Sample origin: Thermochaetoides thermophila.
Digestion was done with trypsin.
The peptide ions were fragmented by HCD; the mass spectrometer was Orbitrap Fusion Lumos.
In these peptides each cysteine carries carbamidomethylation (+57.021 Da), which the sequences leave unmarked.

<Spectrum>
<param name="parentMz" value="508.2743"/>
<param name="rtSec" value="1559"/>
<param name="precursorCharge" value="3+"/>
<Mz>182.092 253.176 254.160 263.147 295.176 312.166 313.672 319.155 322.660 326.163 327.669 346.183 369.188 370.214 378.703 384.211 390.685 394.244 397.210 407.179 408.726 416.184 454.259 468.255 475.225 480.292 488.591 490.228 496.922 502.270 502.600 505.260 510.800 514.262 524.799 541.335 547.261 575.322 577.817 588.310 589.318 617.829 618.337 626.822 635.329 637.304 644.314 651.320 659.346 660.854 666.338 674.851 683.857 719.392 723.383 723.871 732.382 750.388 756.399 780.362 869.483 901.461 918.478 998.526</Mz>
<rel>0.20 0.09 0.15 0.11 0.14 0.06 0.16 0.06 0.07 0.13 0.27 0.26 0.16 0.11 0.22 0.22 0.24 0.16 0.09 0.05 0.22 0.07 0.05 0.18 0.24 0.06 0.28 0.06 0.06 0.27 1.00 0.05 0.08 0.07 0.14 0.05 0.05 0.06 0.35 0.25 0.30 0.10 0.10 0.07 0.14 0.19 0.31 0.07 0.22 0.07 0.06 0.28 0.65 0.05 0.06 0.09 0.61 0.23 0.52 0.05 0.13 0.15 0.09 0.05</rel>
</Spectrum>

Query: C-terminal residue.
It is arginine (R).

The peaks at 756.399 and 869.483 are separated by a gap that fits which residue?
The residue mass of leucine or isoleucine (L/I) is 113.084, which matches the gap of 113.084.

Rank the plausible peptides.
{"RPDRELPAIEGNR": 0.99}

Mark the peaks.
precursor-NH3+++ at 502.60, y12++ at 683.86, y7 at 756.40, y10++ at 577.82, b10++ at 589.32, b12++ at 674.85, precursor-H2O+++ at 502.27, b5++ at 327.67, y3 at 346.18, y5 at 588.31, y4 at 475.23, b6-NH3 at 750.39, y7++ at 378.70, y6 at 659.35, b6++ at 384.21, b5-NH3 at 637.30, b8++ at 468.26, b3 at 369.19, b2 at 254.16, y11++ at 635.33, b9++ at 524.80, y8 at 869.48, b4++ at 263.15, b11++ at 617.83, b8-NH3 at 918.48, y11-NH3++ at 626.82, b5-NH3++ at 319.16, b12-NH3++ at 666.34, y9 at 998.53
Another precursor seems to contribute: RVEEHEVPEGWR/3 at m/z 508.25, with b4 at 514.26, y4 at 547.26, y5 at 644.31, b5 at 651.32, b6 at 780.36